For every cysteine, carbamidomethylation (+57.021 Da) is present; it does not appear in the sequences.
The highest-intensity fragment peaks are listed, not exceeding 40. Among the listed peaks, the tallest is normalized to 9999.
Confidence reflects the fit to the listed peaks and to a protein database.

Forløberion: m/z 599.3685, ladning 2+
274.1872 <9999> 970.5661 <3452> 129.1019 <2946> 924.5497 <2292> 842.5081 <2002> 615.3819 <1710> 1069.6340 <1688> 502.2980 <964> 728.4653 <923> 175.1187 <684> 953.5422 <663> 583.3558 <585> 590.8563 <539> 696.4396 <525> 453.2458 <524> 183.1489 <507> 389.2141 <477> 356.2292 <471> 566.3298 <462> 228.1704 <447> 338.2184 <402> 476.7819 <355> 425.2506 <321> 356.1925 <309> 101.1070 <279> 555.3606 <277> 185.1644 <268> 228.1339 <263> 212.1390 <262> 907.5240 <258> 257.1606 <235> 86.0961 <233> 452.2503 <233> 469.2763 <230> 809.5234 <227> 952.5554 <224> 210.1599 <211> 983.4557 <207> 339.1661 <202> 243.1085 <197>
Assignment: KVQNLIIDVR
Confidence: very strong, 99%
Monoisotopic mass: 1196.7241 Da
Share of listed intensity explained: 87%
Order not shown by the fragments: none
Ion assignments: immonium L/I = 86.0961, a1 = 101.1070, y1 = 175.1187, b2-18 = 210.1599, internal VQ = 228.1339, b2 = 228.1704, internal QN = 243.1085, y2-17 = 257.1606, y2 = 274.1872, b3-18 = 338.2184, internal QNL = 356.1925, b3 = 356.2292, y3 = 389.2141, b4-17 = 453.2458, internal QNLI = 469.2763, y8-18^2 = 476.7819, y4 = 502.2980, a5 = 555.3606, b5-17 = 566.3298, b5 = 583.3558, prec-17^2 = 590.8563, y5 = 615.3819, b6 = 696.4396, y6 = 728.4653, b7 = 809.5234, y7 = 842.5081, b8-17 = 907.5240, b8 = 924.5497, y8-18 = 952.5554, y8-17 = 953.5422, y8 = 970.5661, y9 = 1069.6340

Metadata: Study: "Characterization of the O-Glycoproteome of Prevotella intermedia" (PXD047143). Organism(s): Prevotella intermedia ATCC 25611 = DSM 20706. Sample details: strain: ATCC 25611. Digested with trypsin. Instrument of acquisition: Orbitrap Fusion Lumos.